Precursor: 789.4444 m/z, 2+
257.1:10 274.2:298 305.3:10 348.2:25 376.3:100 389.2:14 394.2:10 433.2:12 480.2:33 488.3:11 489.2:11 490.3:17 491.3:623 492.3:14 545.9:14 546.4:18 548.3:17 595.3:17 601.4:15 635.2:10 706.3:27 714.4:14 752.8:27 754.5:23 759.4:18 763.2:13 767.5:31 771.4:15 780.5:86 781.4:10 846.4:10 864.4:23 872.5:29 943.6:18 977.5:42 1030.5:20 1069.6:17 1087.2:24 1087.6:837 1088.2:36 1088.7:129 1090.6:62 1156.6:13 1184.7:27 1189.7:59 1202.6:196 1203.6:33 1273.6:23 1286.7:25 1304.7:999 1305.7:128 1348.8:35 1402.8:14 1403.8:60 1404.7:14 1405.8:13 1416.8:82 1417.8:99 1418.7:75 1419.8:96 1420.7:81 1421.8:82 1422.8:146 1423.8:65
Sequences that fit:
#1 (tmtpro)-AN(deam)GSAGTLLVDVR: confident
Modifications: a TMTpro tag on the N-terminus and deamidation on N2; Calculated monoisotopic mass: 1576.8745 Da; Explained intensity: 72%; Observed mass: 1576.874 Da; Stretches of unproven order: G3-A5, G6-T7
Fragment assignments:
y2 +VR 274.2
y3 +D 389.2
y4 +V 488.3
y8 872.5
y11 +GSA 1087.6
y12 +N(deam) 1202.6
b1 +(tmtpro)-A 376.3
b2 +N(deam) 491.3
b5 +GSA 706.3
b7 +GT 864.4
b8 +L 977.5
b9 +L 1090.6
b10 +V 1189.7
b11 +D 1304.7
b12 +V 1403.8
y12-H2O 1184.7
b11-H2O 1286.7
a1 348.2
parent-H2O^2 780.5
b2+i 492.3
y12+i 1203.6
b11+i 1305.7
b12+i 1404.7

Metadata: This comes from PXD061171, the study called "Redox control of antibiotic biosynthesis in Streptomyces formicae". The origin of the sample is Streptomyces formicae. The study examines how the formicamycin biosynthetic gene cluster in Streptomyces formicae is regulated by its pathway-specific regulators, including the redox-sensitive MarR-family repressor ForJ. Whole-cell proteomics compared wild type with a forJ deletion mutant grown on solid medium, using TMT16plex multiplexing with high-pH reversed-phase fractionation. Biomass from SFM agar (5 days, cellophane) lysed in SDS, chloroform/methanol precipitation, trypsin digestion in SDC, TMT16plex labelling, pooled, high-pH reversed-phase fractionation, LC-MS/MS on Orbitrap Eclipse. The sample: material: whole-cell biomass; medium: SFM agar; time: 5 days growth. The peptides come from proteins digested with trypsin. MS/MS on Orbitrap Eclipse, fragmentation by CID. Fragment m/z values are accurate only to about 0.5.